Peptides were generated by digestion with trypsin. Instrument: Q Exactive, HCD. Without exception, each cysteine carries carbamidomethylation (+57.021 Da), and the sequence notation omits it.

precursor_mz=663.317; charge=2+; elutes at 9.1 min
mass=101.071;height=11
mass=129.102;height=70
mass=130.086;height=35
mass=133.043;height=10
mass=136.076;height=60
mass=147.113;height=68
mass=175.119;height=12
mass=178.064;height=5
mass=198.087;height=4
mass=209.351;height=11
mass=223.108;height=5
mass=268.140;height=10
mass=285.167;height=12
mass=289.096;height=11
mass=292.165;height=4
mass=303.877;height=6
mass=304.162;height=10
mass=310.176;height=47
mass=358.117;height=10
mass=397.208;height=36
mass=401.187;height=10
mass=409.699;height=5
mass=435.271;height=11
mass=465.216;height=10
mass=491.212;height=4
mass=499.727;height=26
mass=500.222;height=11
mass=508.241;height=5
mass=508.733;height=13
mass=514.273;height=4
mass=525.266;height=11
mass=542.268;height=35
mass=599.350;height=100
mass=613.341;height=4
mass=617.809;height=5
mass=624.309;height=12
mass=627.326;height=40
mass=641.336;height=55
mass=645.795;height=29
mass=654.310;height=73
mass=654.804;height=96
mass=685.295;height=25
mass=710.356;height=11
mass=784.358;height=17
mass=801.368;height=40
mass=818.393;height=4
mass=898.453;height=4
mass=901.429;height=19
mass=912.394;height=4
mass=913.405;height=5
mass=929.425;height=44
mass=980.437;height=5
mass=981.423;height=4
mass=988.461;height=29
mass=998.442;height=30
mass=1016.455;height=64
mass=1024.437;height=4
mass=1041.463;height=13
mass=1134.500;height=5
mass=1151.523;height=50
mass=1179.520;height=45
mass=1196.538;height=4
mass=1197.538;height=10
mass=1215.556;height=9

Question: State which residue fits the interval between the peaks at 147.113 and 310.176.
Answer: Gap: 163.063 | Match: tyrosine (Y) | Residue mass: 163.063

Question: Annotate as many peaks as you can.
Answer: y1 +K at 147.113; y2 +Y at 310.176; y3 +S at 397.208; y4 +Q at 525.266; y5 +C at 685.295; y6 +V at 784.358; y7 +E at 913.405; y8 +Q at 1041.463; b2 +QR at 285.167; b4 +QE at 542.268; b5 +V at 641.336; b6 +C at 801.368; b6^2+ at 401.187; b7 +Q at 929.425; b7^2+ at 465.216; b8 +S at 1016.455; b8^2+ at 508.733; b9 +Y at 1179.520; y1-18 at 129.102; y1-17 at 130.086; y2-18 at 292.165; y4-17 at 508.241; y8-17 at 1024.437; b2-17 at 268.140; b5-17 at 624.309; b7-17 at 912.394; b8-18 at 998.442; b8-18^2+ at 499.727; b8-17^2+ at 500.222; a1 at 101.071; a4 at 514.273; a5 at 613.341; a7 at 901.429; a8 at 988.461; a9 at 1151.523; prec-18^2+ at 654.310; prec-17^2+ at 654.804; int(CQ) at 289.096; C(cam) immonium at 133.043; Y immonium at 136.076

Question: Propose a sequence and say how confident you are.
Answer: QRQEVCQSYK (0.99)

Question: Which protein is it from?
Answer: Annexin A6 (ANXA6, P08133), residues 54 to 63.

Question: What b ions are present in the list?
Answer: b2, b4, b5, b6, b7, b8 and b9.